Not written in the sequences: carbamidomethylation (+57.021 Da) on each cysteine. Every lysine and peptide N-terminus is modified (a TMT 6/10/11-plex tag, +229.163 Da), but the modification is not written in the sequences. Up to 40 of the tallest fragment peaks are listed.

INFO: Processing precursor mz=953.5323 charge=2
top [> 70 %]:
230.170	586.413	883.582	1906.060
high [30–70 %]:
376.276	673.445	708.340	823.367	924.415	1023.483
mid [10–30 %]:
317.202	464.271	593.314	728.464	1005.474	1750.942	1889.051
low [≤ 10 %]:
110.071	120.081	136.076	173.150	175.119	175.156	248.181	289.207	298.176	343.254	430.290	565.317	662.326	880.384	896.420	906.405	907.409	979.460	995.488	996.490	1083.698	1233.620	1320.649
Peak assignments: {"376.276": "y_1 +K", "586.413": "y_3 +PL", "673.445": "y_4 +S", "883.582": "y_6 +PL", "1083.698": "y_8 +TV", "317.202": "b_1 +S", "464.271": "b_2 +F", "593.314": "b_3 +E", "708.340": "b_4 +D", "823.367": "b_5 +D", "924.415": "b_6 +T", "1023.483": "b_7 +V", "1233.620": "b_9 +PL", "1320.649": "b_10 +S", "906.405": "b_6-H2O", "1005.474": "b_7-H2O", "289.207": "a_1", "565.317": "a_3", "896.420": "a_6", "995.488": "a_7", "1906.060": "precursor", "298.176": "TVP internal", "120.081": "immonium F", "230.170": "whole tag", "996.490": "a_7+i"}
Suggested sequence: SFEDDTVPLSPLK
Est. probability: 99%
Modifications: only the fixed ones
Chemical formula: C81[13C]8H142N16[15N]2O27
Error: -0.0 ppm
Intensity explained: 86%
Backbone bonds with an ion: 10 of 12
Protein's organism: Homo sapiens
Cleavage: one end was not made by the enzyme
Order not fixed by the main ion series: P8-L9, P11-L12

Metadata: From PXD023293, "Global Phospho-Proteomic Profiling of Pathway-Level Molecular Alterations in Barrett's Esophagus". The biological source of the sample is Homo sapiens. The proteins were cleaved with trypsin. The peptides were measured on Q Exactive HF-X. The software merged each recognised isotope cluster into one peak at charge 1.